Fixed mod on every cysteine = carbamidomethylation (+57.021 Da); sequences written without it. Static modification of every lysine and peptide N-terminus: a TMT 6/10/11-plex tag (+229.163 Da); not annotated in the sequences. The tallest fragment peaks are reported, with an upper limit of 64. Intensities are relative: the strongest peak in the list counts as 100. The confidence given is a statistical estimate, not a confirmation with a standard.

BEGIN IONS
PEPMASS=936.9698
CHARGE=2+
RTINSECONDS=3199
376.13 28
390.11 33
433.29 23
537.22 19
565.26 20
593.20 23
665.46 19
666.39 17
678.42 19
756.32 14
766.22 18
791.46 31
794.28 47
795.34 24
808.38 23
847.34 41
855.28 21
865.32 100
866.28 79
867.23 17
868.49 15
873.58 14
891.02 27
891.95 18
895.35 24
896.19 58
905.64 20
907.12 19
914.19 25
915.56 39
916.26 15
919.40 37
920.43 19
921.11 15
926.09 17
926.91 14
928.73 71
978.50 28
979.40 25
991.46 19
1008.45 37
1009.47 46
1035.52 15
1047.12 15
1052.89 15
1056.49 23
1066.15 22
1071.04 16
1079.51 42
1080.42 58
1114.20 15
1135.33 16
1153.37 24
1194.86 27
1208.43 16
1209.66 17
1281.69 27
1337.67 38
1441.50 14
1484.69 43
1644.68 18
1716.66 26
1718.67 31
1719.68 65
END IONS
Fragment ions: y1 = 376.13; b1 = 390.11; y2 or y6^2 = 433.29; b2 = 537.22; y3 = 593.20; a4 = 766.22; b4 = 794.28; b4 iso1 = 795.34; y5 = 808.38; y6 = 865.32; b5 = 895.35; precursor-NH3^2 = 928.73; y7 = 978.50; b6-NH3 = 991.46; b6 = 1008.45; y8 = 1079.51; y9 = 1208.43
Possible peptides:
1. CFQETIGSQCGK (confidence 99%)
PTMs: only the fixed ones
Calculated monoisotopic mass: 1871.9275 Da
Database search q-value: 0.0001
From protein: Latent-transforming growth factor beta-binding protein 1 (LTBP1, Q14766)
Protein's organism: Homo sapiens
Neutral mass: 1871.925 Da
Order not shown by the fragments: S8-Q9, C10-G11

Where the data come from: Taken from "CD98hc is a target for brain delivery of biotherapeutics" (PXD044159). The sample is from Homo sapiens. Proteins were subjected to digestion with trypsin. Peptides were fragmented with CID and the spectra were recorded on Orbitrap Fusion. Fragment m/z values are accurate only to about 0.5.